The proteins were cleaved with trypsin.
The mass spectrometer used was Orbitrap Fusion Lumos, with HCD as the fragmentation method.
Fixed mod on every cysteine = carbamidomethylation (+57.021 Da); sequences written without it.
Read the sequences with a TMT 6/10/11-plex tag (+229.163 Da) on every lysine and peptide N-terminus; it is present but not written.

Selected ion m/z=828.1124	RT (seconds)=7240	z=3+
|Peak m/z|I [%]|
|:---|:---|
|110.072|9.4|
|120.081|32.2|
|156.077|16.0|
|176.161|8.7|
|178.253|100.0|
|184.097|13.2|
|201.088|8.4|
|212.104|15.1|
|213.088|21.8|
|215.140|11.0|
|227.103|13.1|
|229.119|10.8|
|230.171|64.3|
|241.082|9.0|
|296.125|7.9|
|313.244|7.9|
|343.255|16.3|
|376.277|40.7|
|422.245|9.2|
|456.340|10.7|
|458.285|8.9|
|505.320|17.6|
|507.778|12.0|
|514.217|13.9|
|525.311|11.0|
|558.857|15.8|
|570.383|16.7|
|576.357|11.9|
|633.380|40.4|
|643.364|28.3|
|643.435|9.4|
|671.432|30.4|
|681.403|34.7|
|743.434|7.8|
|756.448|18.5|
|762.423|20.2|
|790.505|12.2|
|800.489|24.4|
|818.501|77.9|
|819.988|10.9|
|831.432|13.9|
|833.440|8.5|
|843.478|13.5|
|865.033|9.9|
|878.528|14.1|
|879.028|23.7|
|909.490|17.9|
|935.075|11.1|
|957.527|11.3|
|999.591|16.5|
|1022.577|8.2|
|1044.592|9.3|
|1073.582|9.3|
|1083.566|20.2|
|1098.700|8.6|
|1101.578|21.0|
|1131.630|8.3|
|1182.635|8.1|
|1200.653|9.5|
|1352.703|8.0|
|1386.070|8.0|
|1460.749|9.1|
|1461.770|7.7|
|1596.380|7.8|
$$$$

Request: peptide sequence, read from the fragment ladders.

The precursor m/z of 828.1124 at charge 3+ translates to a neutral mass of 2481.315 Da.

From the C-terminus, the y series, with water plus one proton (19.018) as its origin:
y1 376.277: +357.259 = K(+229.16)
y2 505.320: +129.043 = E
y3 576.357: +71.037 = A
y4 633.380: +57.023 = G
y5 762.423: +129.043 = E
y6 909.490: +147.067 = F
y7 1022.577: +113.087 = L/I
MH+ minus the last y ion: 1459.75 = a gap (residues unknown)

b series, read from the N-terminus, beginning at a proton (1.007):
b1 343.255: +342.248 = L/I with the terminal +229.16
b2 456.340: +113.085 = L/I
b3 570.383: +114.043 = N
b4 671.432: +101.049 = T
b5 818.501: +147.069 = F
b7 1044.592: +226.091 = a gap consistent with E + P
b8 1131.630: +87.038 = S
b 1460.749: +329.119 = a gap (residues unknown)

That gives LLNTF[gap 226.091]S[gap 329.119]LFEGAEK; these steps do not settle the rest. I and L are not distinguished.

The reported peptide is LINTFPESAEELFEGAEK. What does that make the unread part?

PE weighs 226.095, for the gap of 226.091.
AEE weighs 329.122, for the gap of 329.119.
Peptide mass: 2481.304 Da (calculated).

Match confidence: 0.99
Peak assignments:
120.081  immonium F
230.171  intact tag
343.255  b1
376.277  y1
456.340  b2
505.320  y2
514.217  int(PESAE)
570.383  b3
576.357  y3
633.380  y4
643.435  a4
671.432  b4
762.423  y5
790.505  a5
800.489  b5-H2O
818.501  b5
909.490  y6
1022.577  y7
1044.592  b7
1131.630  b8
1460.749  b11